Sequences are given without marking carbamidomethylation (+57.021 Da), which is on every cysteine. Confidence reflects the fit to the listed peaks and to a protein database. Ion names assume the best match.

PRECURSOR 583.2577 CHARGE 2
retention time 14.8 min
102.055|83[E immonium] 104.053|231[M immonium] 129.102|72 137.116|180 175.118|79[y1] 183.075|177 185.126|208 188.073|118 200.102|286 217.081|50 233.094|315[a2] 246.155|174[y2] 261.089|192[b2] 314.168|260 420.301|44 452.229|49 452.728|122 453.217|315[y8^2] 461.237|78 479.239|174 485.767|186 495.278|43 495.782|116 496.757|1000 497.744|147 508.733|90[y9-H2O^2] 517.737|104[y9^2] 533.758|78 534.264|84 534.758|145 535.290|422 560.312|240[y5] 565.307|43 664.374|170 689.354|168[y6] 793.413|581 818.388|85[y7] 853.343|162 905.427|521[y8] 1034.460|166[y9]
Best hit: MESEEGKEAR, confident, 99%
Modified residues: none
Share of listed intensity explained: 36%
Backbone bonds with an ion: 7 of 9
Source protein: Protein PML (PML, P29590)
Protein's organism: Homo sapiens
Precursor neutral mass: 1164.501 Da
Order not shown by the fragments: G6-E8

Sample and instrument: Species: Homo sapiens. Experimental condition: extract: whole proteome; method: triplex SILAC (light/medium/heavy), basic reversed-phase fractionation, Q Exactive; silac mix: light lenalidomide 1 uM, medium lenalidomide 10 uM, heavy DMSO; fraction: A. Enzymatic digestion was performed using trypsin. Frag. method: HCD.